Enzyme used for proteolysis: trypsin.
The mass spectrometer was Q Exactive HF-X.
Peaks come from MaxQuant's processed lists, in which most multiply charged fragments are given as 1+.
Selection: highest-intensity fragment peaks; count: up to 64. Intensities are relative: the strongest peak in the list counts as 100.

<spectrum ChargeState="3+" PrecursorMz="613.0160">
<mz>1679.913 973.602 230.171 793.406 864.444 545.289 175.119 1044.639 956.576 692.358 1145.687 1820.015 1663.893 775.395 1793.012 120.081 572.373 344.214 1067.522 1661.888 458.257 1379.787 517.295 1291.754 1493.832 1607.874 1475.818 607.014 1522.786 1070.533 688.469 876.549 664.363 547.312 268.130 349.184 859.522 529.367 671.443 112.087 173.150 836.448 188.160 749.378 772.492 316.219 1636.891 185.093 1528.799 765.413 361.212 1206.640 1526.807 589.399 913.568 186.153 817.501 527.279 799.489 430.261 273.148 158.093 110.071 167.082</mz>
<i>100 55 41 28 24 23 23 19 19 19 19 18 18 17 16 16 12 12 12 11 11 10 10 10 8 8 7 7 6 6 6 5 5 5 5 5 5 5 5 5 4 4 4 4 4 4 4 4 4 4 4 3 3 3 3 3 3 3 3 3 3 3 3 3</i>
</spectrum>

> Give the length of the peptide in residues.
Residues: 13.

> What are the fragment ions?
imm(R-NH3) (112.087) | imm(F) (120.081) | y1-NH3+ (158.093) | internal-PS-H2O (167.082) | y1+ (175.119) | internal-PS (185.093) | cleaved tag (230.171) | a1+ (316.219) | b1+ (344.214) | a2+ (430.261) | b2+ (458.257) | a3+ (517.295) | b3-H2O+ (527.279) | b3+ (545.289) | y3-NH3+ (572.373) | y3+ (589.399) | precursor-H2O+++ (607.014) | a4+ (664.363) | y4-NH3+ (671.443) | y4+ (688.469) | b4+ (692.358) | a5+ (765.413) | y5-NH3+ (772.492) | b5-H2O+ (775.395) | b5+ (793.406) | internal-PSTVGK[+229.1629] (799.489) | a6+ (836.448) | y6-NH3+ (859.522) | b6+ (864.444) | y6+ (876.549) | y7-NH3+ (956.576) | y7+ (973.602) | y8+ (1044.639) | y9+ (1145.687) | y11+ (1379.787) | y12-H2O+ (1475.818) | y12+ (1493.832)

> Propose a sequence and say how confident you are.
[+229.1629]-NNSFTAPSTVGK[+229.1629]R
Estimated confidence: very high

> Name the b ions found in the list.
b1, b2, b3, b4, b5 and b6.

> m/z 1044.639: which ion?
Peak at m/z 1044.639, assigned y8+: the last 8 residues (APSTVGKR), charge 1+.

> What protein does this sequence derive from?
Poly(A)-specific ribonuclease PARN (PARN, O95453), residues 555 to 567.